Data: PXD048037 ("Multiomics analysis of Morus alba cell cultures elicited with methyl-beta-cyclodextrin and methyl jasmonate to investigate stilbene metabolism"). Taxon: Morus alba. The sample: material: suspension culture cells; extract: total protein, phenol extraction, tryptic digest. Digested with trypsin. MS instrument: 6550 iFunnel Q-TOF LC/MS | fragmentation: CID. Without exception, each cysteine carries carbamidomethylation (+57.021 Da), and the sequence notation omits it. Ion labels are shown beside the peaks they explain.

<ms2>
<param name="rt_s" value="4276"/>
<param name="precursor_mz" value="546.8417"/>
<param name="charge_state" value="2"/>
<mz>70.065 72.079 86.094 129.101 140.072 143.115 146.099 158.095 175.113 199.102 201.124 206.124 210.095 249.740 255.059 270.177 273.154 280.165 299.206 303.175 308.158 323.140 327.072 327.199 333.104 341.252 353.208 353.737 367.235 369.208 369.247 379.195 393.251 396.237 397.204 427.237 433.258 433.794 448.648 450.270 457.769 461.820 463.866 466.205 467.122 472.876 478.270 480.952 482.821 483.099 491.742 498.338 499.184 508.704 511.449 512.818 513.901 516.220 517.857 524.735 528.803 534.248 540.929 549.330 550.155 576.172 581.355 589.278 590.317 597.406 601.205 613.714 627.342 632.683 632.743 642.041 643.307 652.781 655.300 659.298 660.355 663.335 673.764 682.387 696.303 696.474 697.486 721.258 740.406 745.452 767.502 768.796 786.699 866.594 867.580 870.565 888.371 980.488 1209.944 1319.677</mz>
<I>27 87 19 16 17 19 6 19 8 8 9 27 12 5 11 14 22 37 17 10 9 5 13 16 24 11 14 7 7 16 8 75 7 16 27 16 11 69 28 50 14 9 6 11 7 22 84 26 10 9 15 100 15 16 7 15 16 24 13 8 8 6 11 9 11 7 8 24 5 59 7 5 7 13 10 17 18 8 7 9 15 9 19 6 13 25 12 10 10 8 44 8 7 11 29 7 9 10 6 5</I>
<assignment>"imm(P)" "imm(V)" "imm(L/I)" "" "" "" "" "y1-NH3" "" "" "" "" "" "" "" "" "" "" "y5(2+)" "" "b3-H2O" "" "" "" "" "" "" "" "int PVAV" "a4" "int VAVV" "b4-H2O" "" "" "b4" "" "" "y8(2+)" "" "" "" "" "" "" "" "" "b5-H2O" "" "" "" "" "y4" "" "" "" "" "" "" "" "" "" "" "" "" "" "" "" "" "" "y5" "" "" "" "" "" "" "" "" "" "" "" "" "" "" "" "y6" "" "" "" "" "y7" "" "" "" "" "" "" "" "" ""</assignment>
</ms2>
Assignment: EPVAVVPILR (confidence 0.99)
Mods: none; Calculated monoisotopic mass: 1091.6703 Da; Matched intensity: 39%; Backbone bonds with an ion: 5 of 9; Source protein: uracil phosphoribosyltransferase (L484_016969, W9QG49); Position in protein: 151-160; Observed mass: 1091.669 Da; Stretches of unproven order: E1-P2, P7-R10